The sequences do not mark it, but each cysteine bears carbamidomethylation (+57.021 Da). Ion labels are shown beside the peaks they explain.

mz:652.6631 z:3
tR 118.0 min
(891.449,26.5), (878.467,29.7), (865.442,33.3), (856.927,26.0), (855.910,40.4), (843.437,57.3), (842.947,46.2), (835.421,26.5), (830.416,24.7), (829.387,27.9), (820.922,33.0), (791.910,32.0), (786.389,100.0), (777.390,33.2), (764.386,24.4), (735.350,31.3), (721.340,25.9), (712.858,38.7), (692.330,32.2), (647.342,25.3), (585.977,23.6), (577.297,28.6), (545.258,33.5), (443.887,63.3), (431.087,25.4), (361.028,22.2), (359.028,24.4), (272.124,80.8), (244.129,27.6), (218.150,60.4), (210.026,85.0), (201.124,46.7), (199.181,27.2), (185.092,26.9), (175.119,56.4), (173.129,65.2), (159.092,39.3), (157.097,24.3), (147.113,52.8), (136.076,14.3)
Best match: unidentified
Neutral mass: 1954.967 Da

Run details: The proteins underwent trypsin digestion. Spectra were acquired on Q Exactive.